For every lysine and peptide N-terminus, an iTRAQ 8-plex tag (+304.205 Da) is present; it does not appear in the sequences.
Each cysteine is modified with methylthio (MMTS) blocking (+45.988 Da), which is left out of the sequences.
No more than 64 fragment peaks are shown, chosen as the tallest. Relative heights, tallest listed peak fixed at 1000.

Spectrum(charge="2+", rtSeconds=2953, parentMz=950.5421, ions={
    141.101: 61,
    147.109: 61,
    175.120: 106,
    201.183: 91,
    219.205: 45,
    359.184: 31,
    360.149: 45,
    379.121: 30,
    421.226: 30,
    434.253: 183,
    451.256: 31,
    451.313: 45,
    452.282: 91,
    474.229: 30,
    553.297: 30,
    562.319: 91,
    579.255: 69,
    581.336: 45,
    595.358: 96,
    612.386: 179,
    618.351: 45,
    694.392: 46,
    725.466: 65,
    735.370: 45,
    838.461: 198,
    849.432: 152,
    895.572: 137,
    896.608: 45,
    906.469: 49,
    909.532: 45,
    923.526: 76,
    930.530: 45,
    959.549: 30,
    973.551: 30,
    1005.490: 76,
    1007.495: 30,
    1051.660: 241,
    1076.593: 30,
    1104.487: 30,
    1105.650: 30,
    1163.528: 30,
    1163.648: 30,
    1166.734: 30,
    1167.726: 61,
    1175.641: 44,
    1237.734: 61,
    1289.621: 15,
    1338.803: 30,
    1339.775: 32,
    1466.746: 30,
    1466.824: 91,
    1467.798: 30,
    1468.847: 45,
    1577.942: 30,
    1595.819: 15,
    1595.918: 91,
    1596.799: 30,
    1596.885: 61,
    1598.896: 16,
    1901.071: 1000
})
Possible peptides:
1) EQTADGVAVIPVLQR (prob. 0.99)
Mods: only the fixed ones | Mass error: -1.9 ppm | Intensity explained: 32% | From protein: ADP-sugar pyrophosphatase (NUDT5, Q9UKK9) | Organism: Homo sapiens | Observed mass: 1899.070 Da
Ions assigned: y_1 175.120, b_1 434.253, b_2 562.319, y_5-NH3 595.358, y_5 612.386, y_6 725.466, b_5 849.432, y_8 895.572, y_10 1051.660, b_9 1175.641, y_12 1237.734, y_14 1466.824, b_12-NH3 1467.798

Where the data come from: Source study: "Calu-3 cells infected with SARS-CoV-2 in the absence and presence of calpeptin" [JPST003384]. This one is from Homo sapiens. Recorded for this sample: strain: Calu-3; material: cells. Cleavage enzyme: trypsin. Recorded on TripleTOF 5600.